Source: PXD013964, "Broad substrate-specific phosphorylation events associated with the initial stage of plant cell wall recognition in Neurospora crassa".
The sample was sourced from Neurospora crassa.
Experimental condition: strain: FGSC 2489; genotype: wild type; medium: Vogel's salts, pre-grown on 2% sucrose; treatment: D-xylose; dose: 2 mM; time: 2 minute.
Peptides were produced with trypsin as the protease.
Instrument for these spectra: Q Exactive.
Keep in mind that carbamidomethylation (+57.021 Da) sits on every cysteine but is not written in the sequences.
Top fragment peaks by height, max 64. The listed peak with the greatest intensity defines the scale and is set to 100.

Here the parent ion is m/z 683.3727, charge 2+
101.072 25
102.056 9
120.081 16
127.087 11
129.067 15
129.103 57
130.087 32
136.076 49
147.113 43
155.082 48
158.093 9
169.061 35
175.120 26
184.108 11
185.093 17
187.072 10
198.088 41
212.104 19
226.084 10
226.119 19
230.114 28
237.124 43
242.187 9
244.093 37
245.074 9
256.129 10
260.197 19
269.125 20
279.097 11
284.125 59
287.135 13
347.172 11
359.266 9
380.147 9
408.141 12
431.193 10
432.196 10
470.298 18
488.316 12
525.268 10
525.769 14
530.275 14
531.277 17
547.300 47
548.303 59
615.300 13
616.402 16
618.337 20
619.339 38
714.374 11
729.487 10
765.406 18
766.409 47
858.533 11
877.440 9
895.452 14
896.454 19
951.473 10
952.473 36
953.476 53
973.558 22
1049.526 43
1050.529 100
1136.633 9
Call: GATYDEIKEVIK
P(correct): 90%
Modified residues: none; Calculated monoisotopic mass: 1364.7187 Da; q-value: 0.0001; Protein: Glyceraldehyde-3-phosphate dehydrogenase (gpd-1, P54118); Residues: 251-262; Precursor neutral mass: 1364.731 Da; Residues the ladder does not order: G1-A2, K8-E9
Fragment annotation: 147.113 [y1], 260.197 [y2], 359.266 [y3], 616.402 [y5], 729.487 [y6], 858.533 [y7], 973.558 [y8], 1136.633 [y9], 619.339 [y10++], 129.067 [b2], 230.114 [b3], 129.103 [y1-H2O], 130.087 [y1-NH3], 242.187 [y2-H2O], 470.298 [y4-H2O], 212.104 [b3-H2O], 101.072 [a2], 380.147 [int(TYD)], 408.141 [int(YDE)], 102.056 [Imm-E], 136.076 [Imm-Y]